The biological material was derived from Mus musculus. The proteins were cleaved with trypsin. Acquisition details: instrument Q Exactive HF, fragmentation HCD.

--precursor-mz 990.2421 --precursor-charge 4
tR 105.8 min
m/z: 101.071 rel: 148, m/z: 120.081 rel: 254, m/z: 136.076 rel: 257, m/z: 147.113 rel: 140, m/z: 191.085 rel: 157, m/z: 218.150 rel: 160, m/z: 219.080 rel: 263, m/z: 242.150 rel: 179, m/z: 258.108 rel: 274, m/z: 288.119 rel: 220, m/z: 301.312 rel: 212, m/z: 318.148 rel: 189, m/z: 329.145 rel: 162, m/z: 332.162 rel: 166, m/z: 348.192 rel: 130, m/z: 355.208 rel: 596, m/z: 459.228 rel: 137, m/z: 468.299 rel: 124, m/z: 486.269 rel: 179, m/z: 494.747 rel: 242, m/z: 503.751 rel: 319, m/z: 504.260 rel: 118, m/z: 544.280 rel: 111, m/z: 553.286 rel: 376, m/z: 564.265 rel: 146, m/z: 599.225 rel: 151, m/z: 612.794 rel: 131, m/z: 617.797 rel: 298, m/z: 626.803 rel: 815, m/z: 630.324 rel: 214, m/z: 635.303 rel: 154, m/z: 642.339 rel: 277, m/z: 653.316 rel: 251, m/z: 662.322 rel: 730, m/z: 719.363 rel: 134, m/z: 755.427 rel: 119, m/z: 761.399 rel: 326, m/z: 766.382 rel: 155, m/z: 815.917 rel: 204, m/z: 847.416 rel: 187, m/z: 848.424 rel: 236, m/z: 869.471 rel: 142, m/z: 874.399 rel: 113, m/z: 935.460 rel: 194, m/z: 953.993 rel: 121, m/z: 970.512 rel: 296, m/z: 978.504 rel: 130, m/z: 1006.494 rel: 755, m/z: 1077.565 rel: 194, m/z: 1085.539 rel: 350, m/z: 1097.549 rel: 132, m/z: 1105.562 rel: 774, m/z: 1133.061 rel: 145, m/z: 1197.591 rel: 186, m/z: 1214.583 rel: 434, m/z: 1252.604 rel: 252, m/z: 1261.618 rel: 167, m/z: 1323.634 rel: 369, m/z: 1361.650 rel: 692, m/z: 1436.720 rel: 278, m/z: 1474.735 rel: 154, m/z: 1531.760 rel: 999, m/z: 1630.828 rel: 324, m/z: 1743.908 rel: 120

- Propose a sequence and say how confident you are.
  1) TDLRFQSSAVM(ox)ALQEASEAYLVGLFEDTNLCAIHAK (0.99)

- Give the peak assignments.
  y14 = 1531.760, b11^2+ = 626.803, b10 = 1105.562, b9 = 1006.494, b12^2+ = 662.322, y12 = 1361.650, y3 = 355.208, y11 = 1214.583, b10^2+ = 553.286, b12 = 1323.634, y10 = 1085.539, b6 = 761.399, y15 = 1630.828, b9^2+ = 503.751, b11-H2O^2+ = 617.797, y9 = 970.512, b13 = 1436.720, y6 = 642.339, internal QE = 258.108, internal M(ox)A = 219.080, immonium Y = 136.076, immonium F = 120.081, b11 = 1252.604, b12-H2O^2+ = 653.316, b9-H2O^2+ = 494.747, b7 = 848.424, internal EAS = 288.119, y15^2+ = 815.917, a10 = 1077.565, b8 = 935.460, internal AVM(ox) = 318.148, b15^2+ = 847.416, y22^2+ = 1197.591, b4 = 486.269, internal LQ = 242.150, y23^2+ = 1261.618, internal M(ox)AL = 332.162, internal QEA = 329.145, y2 = 218.150, internal M(ox)A-CO = 191.085, y14^2+ = 766.382, y13 = 1474.735, immonium Q = 101.071, y21^2+ = 1133.061, y8 = 869.471, y1 = 147.113, b8-H2O^2+ = 459.228, y20^2+ = 1097.549, internal AYL = 348.192, a9 = 978.504, y17^2+ = 953.993, y16 = 1743.908, y7 = 755.427, y15^3+ = 544.280